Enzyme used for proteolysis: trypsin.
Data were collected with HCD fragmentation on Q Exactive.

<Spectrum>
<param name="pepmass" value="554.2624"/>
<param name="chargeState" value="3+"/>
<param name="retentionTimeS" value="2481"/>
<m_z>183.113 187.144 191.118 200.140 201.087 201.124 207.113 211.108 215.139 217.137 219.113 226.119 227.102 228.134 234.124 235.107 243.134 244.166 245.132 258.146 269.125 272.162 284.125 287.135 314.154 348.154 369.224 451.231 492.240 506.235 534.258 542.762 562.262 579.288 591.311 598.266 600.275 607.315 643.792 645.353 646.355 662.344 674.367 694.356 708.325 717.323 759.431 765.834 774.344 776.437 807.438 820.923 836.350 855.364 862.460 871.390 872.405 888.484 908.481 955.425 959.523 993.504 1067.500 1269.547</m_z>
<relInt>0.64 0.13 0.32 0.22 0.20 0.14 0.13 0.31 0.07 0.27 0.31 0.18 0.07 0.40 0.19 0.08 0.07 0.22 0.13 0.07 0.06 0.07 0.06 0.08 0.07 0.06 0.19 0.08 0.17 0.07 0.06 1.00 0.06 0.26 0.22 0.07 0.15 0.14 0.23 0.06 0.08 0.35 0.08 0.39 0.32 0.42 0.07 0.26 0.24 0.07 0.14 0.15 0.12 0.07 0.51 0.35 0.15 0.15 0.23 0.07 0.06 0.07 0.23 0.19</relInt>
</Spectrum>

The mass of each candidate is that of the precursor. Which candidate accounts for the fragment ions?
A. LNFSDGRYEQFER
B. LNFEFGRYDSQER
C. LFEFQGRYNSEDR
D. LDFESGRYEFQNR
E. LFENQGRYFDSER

LNFSDGRYEQFER, listed as A.

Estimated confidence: 99%
Fragment assignments:
- 542.762: y8²⁺
- 717.323: y11²⁺
- 228.134: b2
- 871.390: y6
- 708.325: y5
- 211.108: b2-NH3
- 765.834: y12-NH3²⁺
- 579.288: y4
- 774.344: y12²⁺
- 1067.500: y8-NH3
- 643.792: y10²⁺
- 200.140: a2
- 1269.547: y10-NH3
- 226.119: y3²⁺
- 600.275: y9²⁺
- 207.113: internal-FS-CO
- 287.135: y2-NH3
- 451.231: y3
- 235.107: internal-FS
- 506.235: internal-GRYE
- 562.262: y4-NH3